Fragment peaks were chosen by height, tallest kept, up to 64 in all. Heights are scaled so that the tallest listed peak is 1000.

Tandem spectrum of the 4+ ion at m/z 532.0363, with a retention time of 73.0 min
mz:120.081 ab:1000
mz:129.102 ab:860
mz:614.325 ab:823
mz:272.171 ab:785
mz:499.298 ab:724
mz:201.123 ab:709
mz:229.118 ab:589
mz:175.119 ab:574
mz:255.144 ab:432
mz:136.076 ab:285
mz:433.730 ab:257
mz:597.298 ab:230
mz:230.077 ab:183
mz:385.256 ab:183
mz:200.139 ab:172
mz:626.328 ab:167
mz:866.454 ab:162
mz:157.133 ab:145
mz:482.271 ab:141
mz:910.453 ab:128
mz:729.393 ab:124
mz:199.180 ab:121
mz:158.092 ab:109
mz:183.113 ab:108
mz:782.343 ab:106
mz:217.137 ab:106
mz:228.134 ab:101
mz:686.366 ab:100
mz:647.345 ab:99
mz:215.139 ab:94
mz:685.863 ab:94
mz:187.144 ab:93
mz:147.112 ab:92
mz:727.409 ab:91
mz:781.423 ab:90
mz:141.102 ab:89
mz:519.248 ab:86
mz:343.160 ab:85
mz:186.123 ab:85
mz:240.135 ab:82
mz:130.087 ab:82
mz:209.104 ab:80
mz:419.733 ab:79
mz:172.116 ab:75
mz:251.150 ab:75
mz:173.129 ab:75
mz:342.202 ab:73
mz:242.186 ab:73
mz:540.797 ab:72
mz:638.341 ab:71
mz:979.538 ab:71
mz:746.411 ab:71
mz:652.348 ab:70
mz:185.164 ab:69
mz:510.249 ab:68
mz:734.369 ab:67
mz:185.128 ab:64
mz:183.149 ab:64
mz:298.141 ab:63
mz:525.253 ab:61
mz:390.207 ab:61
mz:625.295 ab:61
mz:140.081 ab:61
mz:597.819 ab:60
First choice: DLIKGMAHITGGGFIDNIPR
ID confidence: 0.99
Modified residues: none
Molecular formula: C94H153N27O27S
Theoretical neutral mass: 2124.1150 Da
Precursor mass error: +0.5 ppm
Explained intensity: 69%
Bond coverage: 14 of 19
Order taken from the database: D1-L2, K4-A7
What each peak is:
mz,ion
175.119,y1
272.171,y2
385.256,y3
499.298,y4
614.325,y5
727.409,y6
229.118,b2
342.202,b3
729.393,b7
866.454,b8
433.730,b8(2+)
979.538,b9
540.797,b10(2+)
597.819,b12(2+)
626.328,b13(2+)
158.092,y1-NH3
255.144,y2-NH3
482.271,y4-NH3
597.298,y5-NH3
201.123,a2
186.123,internal KG
187.144,internal IT-CO
200.139,internal NI-CO
209.104,internal AH
215.139,internal IT
228.134,internal NI
230.077,internal DN
242.186,internal IK
251.150,internal HI
343.160,internal IDN
120.081,imm(F)

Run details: The proteins had been digested by trypsin. Instrument: Q Exactive, HCD.